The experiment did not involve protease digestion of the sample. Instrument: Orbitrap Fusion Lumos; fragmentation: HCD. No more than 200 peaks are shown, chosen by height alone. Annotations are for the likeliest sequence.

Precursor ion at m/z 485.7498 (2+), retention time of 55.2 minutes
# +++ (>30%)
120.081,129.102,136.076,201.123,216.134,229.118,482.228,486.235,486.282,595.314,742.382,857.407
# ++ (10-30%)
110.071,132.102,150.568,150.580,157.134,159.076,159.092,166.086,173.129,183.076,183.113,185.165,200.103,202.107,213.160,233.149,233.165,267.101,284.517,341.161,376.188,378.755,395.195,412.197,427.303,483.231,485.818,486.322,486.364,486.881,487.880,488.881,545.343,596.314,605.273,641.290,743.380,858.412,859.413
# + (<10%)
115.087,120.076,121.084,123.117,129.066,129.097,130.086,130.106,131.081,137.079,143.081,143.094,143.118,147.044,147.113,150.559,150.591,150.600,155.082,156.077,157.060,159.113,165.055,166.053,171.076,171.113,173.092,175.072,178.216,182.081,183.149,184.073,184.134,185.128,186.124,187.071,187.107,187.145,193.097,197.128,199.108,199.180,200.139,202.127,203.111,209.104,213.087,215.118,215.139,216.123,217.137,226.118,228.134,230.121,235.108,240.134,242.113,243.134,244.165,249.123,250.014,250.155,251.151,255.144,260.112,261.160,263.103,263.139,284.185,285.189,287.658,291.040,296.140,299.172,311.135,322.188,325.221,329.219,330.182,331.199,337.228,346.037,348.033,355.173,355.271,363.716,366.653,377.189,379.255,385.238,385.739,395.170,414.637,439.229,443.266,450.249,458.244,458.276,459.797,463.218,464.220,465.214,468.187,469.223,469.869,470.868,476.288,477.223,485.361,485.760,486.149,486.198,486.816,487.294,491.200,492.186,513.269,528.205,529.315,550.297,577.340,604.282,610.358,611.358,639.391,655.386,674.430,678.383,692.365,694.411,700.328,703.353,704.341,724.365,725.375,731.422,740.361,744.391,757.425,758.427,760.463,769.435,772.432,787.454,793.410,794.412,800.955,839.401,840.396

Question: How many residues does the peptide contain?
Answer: Its length is 8 residues.

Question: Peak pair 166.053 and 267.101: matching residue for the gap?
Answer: The step is 101.048; threonine (T) has residue mass 101.048 and matches it.

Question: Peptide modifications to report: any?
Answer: Yes. On the peptide: oxidation on M8.

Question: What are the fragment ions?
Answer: 120.081 is imm(F), 121.084 is imm(F) isotope, 166.053 is y(1), 201.123 is a(2), 202.127 is a(2) isotope, 229.118 is b(2), 230.121 is b(2) isotope, 267.101 is y(2), 329.219 is internal LSK, 331.199 is y(3)-CH4SO, 376.188 is b(3), 377.189 is b(3) isotope, 395.195 is y(3), 463.218 is internal DFLS, 464.220 is y(4)-H2O, 476.288 is internal FLSK, 482.228 is y(4), 483.231 is y(4) isotope, 595.314 is y(5), 596.314 is y(5) isotope, 678.383 is y(6)-CH4SO, 724.365 is y(6)-H2O, 742.382 is y(6), 743.380 is y(6) isotope, 793.410 is y(7)-CH4SO, 794.412 is y(7)-CH4SO isotope, 839.401 is y(7)-H2O, 857.407 is y(7), 858.412 is y(7) isotope, 859.413 is y(7) 2nd isotope

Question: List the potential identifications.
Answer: IDFLSKTM[Oxidation] (prob. 0.99)

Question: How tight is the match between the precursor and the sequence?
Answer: Calculated m/z: 485.7493; error: +1.0 ppm.

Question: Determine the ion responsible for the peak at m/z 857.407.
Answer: The ion observed at m/z 857.407 is y(7). It represents the last 7 residues (DFLSKTM), charge 1+.

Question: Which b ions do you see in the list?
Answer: b2 and b3.